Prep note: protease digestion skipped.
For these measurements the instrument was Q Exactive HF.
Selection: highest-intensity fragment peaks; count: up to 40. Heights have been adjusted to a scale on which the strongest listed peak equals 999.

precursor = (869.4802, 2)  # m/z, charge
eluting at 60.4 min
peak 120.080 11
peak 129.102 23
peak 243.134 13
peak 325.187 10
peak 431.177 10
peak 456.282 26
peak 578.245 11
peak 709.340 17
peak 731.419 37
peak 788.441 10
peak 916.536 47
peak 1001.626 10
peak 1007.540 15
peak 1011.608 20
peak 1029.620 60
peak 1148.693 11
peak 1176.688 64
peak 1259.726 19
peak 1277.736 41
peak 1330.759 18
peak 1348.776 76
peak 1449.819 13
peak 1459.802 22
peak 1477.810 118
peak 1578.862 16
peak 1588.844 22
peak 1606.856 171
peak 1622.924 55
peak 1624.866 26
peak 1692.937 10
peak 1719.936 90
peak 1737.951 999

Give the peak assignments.
120.080 = Imm-F | 243.134 = y(2)-18 | 431.177 = int(TAEE) | 709.340 = y(6) | 731.419 = b(6) | 788.441 = b(7) | 916.536 = b(8) | 1001.626 = a(9) | 1007.540 = y(9) | 1011.608 = b(9)-18 | 1029.620 = b(9) | 1148.693 = a(10) | 1176.688 = b(10) | 1259.726 = b(11)-18 | 1277.736 = b(11) | 1330.759 = b(12)-18 | 1348.776 = b(12) | 1449.819 = a(13) | 1459.802 = b(13)-18 | 1477.810 = b(13) | 1578.862 = a(14) | 1588.844 = b(14)-18 | 1606.856 = b(14) | 1622.924 = y(14) | 1737.951 = precursor

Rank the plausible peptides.
1) DAKRFIGKIFTAEEL [0.99]

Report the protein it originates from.
Heat shock 70 kDa protein 13 (HSPA13, P48723, Homo sapiens), residues 98 to 112.